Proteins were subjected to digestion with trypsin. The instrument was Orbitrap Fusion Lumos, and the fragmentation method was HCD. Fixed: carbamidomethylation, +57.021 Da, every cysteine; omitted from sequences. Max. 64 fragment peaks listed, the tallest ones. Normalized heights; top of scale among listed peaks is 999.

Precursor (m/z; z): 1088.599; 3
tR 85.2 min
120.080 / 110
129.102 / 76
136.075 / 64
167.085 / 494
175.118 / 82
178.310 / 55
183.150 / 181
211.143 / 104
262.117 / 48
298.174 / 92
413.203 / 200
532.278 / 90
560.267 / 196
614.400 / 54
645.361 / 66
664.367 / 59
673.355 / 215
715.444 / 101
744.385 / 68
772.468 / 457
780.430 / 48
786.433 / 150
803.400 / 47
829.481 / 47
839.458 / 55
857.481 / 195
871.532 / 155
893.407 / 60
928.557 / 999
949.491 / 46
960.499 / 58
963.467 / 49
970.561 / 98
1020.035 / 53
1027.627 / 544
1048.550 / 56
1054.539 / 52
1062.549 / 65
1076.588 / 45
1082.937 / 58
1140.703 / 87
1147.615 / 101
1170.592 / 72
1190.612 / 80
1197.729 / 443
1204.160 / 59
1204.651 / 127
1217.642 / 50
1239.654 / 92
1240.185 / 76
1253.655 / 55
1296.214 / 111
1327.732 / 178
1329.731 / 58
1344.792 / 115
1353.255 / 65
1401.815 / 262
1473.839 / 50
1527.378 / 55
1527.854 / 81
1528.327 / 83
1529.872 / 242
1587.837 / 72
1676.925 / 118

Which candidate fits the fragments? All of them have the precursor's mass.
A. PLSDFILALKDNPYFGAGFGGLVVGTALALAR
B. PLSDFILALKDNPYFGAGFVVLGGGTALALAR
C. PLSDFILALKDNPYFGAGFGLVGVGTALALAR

Option C.

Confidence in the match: 0.99
Peak annotations:
* 120.080 = imm. F
* 136.075 = imm. Y
* 175.118 = y1
* 183.150 = a2
* 211.143 = b2
* 262.117 = int(GFG)
* 298.174 = b3
* 413.203 = b4
* 532.278 = a5
* 560.267 = b5
* 614.400 = y6
* 645.361 = a6
* 664.367 = b12^2+
* 673.355 = b6
* 715.444 = y7
* 772.468 = y8
* 786.433 = b7
* 829.481 = a8
* 839.458 = b8-18
* 857.481 = b8
* 871.532 = y9
* 928.557 = y10
* 960.499 = b18^2+
* 970.561 = b9
* 1027.627 = y11
* 1062.549 = b20^2+
* 1082.937 = precursor-17^3+
* 1140.703 = y12
* 1147.615 = y23^2+
* 1197.729 = y13
* 1204.160 = y24^2+
* 1239.654 = y25^2+
* 1296.214 = y26^2+
* 1327.732 = b12
* 1344.792 = y14
* 1401.815 = y15
* 1529.872 = y17
* 1587.837 = b14
* 1676.925 = y18